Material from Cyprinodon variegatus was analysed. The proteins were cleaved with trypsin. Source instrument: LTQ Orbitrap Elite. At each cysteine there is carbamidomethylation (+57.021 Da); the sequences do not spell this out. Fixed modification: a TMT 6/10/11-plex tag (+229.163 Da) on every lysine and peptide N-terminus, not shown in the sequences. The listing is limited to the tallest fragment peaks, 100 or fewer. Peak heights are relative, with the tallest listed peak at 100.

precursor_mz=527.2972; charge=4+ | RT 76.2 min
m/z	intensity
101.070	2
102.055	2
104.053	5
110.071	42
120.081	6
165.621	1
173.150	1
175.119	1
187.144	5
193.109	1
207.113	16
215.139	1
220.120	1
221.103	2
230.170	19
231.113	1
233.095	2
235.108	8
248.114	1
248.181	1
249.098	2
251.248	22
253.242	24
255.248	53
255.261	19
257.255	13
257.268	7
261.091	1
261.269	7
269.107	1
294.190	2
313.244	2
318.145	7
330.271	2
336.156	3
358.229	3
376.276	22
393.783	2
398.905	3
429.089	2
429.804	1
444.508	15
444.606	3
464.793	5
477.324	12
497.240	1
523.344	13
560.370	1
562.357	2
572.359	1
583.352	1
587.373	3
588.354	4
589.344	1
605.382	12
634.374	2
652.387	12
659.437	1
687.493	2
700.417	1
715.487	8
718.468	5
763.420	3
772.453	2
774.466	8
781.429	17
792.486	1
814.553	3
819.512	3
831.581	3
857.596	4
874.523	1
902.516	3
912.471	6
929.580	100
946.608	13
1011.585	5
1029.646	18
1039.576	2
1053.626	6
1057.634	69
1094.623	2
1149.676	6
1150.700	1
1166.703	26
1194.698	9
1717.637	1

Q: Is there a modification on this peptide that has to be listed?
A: The answer is no.

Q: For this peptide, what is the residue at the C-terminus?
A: Lysine [K].

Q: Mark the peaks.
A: 101.070 = immonium Q | 102.055 = immonium E | 104.053 = immonium M | 110.071 = immonium H | 120.081 = immonium F | 230.170 = intact tag | 233.095 = int(ME-CO) | 261.091 = int(ME) | 269.107 = int(HM) | 358.229 = b1 | 376.276 = y1 | 398.905 = b6+++ | 523.344 = y2 | 572.359 = int(KVD) | 589.344 = b6-NH3++ | 634.374 = y3-H2O | 652.387 = y3 | 687.493 = a2 | 700.417 = int(KVDQ) | 715.487 = b2 | 763.420 = y4-H2O | 781.429 = y4 | 814.553 = b3 | 912.471 = y5 | 929.580 = b4 | 1029.646 = a5 | 1057.634 = b5 | 1166.703 = a6 | 1194.698 = b6

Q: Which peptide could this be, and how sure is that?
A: {"QKVDQHMEEFK": 0.99}

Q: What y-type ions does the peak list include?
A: y1, y2, y3, y4 and y5.

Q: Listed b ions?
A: b1, b2, b3, b4, b5 and b6.